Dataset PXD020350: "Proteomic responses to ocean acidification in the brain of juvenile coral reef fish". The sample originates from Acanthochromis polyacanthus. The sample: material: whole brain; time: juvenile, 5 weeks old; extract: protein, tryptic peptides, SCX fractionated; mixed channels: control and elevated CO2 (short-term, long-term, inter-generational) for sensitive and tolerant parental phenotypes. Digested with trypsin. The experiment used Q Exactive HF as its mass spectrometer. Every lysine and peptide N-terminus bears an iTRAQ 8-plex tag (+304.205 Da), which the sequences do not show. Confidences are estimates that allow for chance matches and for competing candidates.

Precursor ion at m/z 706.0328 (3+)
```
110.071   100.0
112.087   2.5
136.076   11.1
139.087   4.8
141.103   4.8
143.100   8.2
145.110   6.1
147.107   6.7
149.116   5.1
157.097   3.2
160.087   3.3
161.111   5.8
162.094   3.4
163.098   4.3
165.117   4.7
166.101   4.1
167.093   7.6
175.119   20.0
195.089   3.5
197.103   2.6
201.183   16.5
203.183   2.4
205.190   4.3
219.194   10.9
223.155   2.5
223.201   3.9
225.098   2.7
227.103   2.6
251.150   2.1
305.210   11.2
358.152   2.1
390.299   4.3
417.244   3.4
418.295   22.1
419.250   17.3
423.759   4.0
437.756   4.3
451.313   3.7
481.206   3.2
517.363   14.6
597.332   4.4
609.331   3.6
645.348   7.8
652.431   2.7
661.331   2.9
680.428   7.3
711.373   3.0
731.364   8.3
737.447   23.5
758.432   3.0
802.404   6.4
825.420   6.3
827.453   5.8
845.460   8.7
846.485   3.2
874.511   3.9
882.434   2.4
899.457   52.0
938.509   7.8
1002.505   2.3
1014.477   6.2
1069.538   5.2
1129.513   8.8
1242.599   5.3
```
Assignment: IVYGHLDDPAGQEIER
Certainty: 99%
Chemical formula: C86[13C]7H146N25[15N]O30
Calculated mass: 2115.0903 Da
Mass error: -6.5 ppm
Share of listed intensity explained: 64%
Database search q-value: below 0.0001
Protein match: Aconitate hydratase, mitochondrial (A0A3Q1EXI7)
Protein's organism: Acanthochromis polyacanthus
Order not fixed by the main ion series: G11-E13, I14-E15
Peaks accounted for:
m/z 110.071: imm H
m/z 112.087: imm R-NH3
m/z 136.076: imm Y
m/z 167.093: internal GH-CO
m/z 175.119: y1
m/z 195.089: internal GH
m/z 223.155: internal HL-CO
m/z 251.150: internal HL
m/z 305.210: whole tag
m/z 358.152: internal YGH
m/z 390.299: a1
m/z 417.244: y3
m/z 418.295: b1
m/z 437.756: b5^2
m/z 481.206: internal HLDD
m/z 517.363: b2
m/z 609.331: b8^2
m/z 652.431: a3
m/z 680.428: b3
m/z 731.364: y6
m/z 737.447: b4
m/z 802.404: y7
m/z 874.511: b5
m/z 882.434: y8-NH3
m/z 899.457: y8
m/z 1014.477: y9
m/z 1129.513: y10
m/z 1242.599: y11
Probable co-eluting peptide: NPEISHMLNNPELM(+15.99)R (3+), giving b3 645.348, y5 661.331, b4 758.432, b5 845.460, y8 1002.505